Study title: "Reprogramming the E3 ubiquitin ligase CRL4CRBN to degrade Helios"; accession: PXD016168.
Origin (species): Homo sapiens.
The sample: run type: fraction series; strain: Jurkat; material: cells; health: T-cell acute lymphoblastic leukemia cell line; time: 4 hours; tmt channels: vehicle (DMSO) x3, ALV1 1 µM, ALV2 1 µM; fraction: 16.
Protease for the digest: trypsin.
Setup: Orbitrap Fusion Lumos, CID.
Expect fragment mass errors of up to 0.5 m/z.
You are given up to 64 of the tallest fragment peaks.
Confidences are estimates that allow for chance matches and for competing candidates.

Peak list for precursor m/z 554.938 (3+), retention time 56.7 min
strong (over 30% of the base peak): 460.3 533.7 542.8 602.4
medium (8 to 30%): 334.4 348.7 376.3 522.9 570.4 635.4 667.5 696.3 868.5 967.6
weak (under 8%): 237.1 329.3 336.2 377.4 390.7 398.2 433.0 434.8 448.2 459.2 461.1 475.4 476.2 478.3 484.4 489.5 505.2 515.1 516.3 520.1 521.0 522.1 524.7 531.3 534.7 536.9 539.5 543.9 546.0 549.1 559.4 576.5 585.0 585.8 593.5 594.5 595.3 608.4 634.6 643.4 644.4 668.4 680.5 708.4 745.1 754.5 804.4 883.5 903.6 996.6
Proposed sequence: (tmt)-DDVHVC(cam)IM(ox)C(cam)LR (prob. 0.99)
PTMs: a TMT 6/10/11-plex tag on the N-terminus, carbamidomethylation on C6, oxidation on M8 and carbamidomethylation on C9; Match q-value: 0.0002; Neutral mass: 1661.792 Da; Residues the ladder does not order: D1-D2, C9-R11
Annotation: 595.3 = y4+; 708.4 = y5+; 868.5 = y6+; 967.6 = y7+; 484.4 = y7++; 602.4 = y9++; 460.3 = b2+; 559.4 = b3+; 696.3 = b4+; 348.7 = b4++; 398.2 = b5++; 478.3 = b6++; 608.4 = b8++; 531.3 = a3+; 461.1 = b2+ isotope